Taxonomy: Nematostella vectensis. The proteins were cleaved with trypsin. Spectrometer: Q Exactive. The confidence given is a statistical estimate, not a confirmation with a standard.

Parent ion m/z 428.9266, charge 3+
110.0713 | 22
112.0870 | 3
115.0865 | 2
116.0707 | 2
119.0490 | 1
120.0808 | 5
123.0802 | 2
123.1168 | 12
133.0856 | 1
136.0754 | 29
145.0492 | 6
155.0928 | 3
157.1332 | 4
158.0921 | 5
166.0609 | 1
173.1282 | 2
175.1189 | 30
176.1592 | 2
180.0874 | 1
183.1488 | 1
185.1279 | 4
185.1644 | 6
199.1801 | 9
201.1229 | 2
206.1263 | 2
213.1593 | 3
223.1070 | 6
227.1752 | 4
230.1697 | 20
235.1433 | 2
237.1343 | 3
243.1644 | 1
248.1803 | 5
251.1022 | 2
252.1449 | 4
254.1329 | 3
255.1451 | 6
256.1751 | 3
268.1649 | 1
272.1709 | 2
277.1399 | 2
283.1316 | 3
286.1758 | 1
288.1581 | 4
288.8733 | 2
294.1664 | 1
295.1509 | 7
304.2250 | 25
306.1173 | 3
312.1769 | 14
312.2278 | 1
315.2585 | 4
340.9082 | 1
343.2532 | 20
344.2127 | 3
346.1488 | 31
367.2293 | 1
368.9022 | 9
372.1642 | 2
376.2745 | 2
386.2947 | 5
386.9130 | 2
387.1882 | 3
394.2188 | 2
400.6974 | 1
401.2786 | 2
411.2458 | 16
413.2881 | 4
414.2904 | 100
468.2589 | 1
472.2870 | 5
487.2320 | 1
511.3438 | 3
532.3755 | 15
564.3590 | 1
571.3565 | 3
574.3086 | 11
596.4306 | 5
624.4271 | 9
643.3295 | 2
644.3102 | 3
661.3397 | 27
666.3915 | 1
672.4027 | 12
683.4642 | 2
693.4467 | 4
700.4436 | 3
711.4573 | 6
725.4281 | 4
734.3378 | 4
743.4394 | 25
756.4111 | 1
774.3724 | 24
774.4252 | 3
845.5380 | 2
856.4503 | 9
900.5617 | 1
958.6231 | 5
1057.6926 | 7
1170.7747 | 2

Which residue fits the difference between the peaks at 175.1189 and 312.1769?
The spacing of 137.0580 matches histidine (H), whose residue mass is 137.0589.

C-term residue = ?
Arginine, symbol R.

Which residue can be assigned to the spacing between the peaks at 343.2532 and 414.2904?
The gap amounts to 71.0372; the matching residue is alanine (A) at residue mass 71.0371.

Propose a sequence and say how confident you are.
{"(tmt)-LAPLSYVHR": "high, 99%"}

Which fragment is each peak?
{"414.2904": "b(2)", "175.1189": "y(1)", "136.0754": "imm. Y", "661.3397": "y(5)", "110.0713": "imm. H", "343.2532": "b(1)", "230.1697": "tag ion", "411.2458": "y(3)", "312.1769": "y(2)", "574.3086": "y(4)", "624.4271": "b(4)", "295.1509": "y(2)-NH3", "223.1070": "SY-CO internal", "711.4573": "b(5)", "596.4306": "a(4)", "386.2947": "a(2)", "158.0921": "y(1)-NH3", "693.4467": "b(5)-H2O", "315.2585": "a(1)", "774.4252": "y(6)", "511.3438": "b(3)", "237.1343": "VH internal", "644.3102": "y(5)-NH3", "112.0870": "imm. R-NH3", "206.1263": "y(3)²⁺", "251.1022": "SY internal", "643.3295": "y(5)-H2O", "683.4642": "a(5)", "394.2188": "y(3)-NH3", "173.1282": "LS-CO internal", "201.1229": "LS internal", "294.1664": "y(2)-H2O", "487.2320": "SYVH internal", "756.4111": "y(6)-H2O"}

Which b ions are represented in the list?
b1, b2, b3, b4 and b5.

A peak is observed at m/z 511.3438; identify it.
It is b(3) at m/z 511.3438: the first 3 residues (LAP), charge 1+.

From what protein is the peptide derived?
SMCHD1 ribosomal S5 domain-containing protein (NEMVEDRAFT_v1g243519, A7S888), residues 534 to 542.